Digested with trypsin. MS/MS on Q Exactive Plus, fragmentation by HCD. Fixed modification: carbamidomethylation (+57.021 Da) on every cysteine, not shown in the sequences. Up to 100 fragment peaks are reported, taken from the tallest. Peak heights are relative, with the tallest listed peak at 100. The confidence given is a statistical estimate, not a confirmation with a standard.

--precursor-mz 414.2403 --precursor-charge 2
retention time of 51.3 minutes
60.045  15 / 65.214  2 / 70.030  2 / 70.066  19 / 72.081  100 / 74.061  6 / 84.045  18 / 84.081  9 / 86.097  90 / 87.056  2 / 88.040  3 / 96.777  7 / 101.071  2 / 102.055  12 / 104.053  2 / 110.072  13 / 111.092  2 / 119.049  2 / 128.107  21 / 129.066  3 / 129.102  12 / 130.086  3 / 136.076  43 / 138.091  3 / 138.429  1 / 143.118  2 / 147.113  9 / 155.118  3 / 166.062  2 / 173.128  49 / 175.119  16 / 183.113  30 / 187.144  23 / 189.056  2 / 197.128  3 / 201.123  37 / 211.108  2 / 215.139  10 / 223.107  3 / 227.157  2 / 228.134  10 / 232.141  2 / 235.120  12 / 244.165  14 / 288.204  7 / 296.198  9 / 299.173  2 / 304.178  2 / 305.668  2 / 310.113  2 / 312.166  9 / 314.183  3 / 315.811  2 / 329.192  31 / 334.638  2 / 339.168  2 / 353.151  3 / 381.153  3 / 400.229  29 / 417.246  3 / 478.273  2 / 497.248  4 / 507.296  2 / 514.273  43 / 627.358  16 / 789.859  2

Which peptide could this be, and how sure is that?
VTLNAPGR (0.99)

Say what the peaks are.
Imm-P	70.07
Imm-V	72.08
Imm-T	74.06
Imm-L/I	86.10
Imm-N	87.06
a2	173.13
y1	175.12
b2-H2O	183.11
int(TL-CO)	187.14
int(TL-H2O)	197.13
b2	201.12
int(TL)	215.14
int(LN)	228.13
y2	232.14
b3-H2O	296.20
int(LNA)	299.17
y6-NH3^2+	305.67
y3-NH3	312.17
y6^2+	314.18
y3	329.19
y4	400.23
y5-NH3	497.25
y5	514.27
y6	627.36

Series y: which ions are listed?
y1, y2, y3, y4, y5 and y6.